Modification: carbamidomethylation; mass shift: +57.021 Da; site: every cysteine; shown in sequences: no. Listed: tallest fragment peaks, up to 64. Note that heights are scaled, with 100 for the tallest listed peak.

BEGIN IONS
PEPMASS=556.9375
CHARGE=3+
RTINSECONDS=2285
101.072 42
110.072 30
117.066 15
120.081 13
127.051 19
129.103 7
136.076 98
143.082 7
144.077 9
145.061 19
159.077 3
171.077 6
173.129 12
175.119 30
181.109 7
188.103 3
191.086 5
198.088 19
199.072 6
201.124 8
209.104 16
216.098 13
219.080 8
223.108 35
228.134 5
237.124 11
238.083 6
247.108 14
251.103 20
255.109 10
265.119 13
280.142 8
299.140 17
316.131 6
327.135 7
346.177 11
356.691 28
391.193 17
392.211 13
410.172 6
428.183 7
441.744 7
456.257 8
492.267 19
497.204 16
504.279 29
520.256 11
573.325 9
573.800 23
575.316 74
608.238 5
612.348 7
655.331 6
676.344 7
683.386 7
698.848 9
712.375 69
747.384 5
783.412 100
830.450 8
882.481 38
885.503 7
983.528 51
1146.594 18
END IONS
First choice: GSQSYYTVAHAISER, 0.99
Modifications: none
Formula: C72H109N21O25
Calculated mass: 1667.7903 Da
Intensity explained: 84%
Bonds covered: 12 of 14
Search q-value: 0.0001
Protein: SWI/SNF-related matrix-associated actin-dependent regulator of chromatin subfamily A member 2 (SMARCA2, P51531)
Location: 697-711
Fragment ions: 175.119 -> y1 +R, 391.193 -> y3 +SE, 504.279 -> y4 +I, 575.316 -> y5 +A, 712.375 -> y6 +H, 356.691 -> y6 2+, 783.412 -> y7 +A, 392.211 -> y7 2+, 882.481 -> y8 +V, 441.744 -> y8 2+, 983.528 -> y9 +T, 492.267 -> y9 2+, 1146.594 -> y10 +Y, 573.800 -> y10 2+, 655.331 -> y11 2+ +Y, 698.848 -> y12 2+ +S, 145.061 -> b2 +GS, 127.051 -> b2-H2O, 255.109 -> b3-H2O, 117.066 -> a2, 173.129 -> int(TV-CO), 181.109 -> int(AH-CO), 188.103 -> int(SQ-CO), 198.088 -> int(SQ-H2O), 201.124 -> int(TV), 209.104 -> int(AH), 216.098 -> int(SQ), 223.108 -> int(SY-CO), 237.124 -> int(YT-CO), 247.108 -> int(YT-H2O), 251.103 -> int(SY), 265.119 -> int(YT), 280.142 -> int(AHA), 299.140 -> int(YY-CO), 327.135 -> int(YY), 410.172 -> int(YYT-H2O), 428.183 -> int(YYT), 101.072 -> imm. Q, 110.072 -> imm. H, 136.076 -> imm. Y

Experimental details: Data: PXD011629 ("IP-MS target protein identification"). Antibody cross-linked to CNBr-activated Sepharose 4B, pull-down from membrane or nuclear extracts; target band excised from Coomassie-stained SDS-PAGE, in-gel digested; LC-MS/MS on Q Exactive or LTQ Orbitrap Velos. Experimental condition: material: SDS-PAGE gel band of immunoprecipitate; treatment: immunoprecipitation with monoclonal antibody; extract: antibody pull-down, in-gel digest. The digestion used trypsin. Fragmentation method: HCD.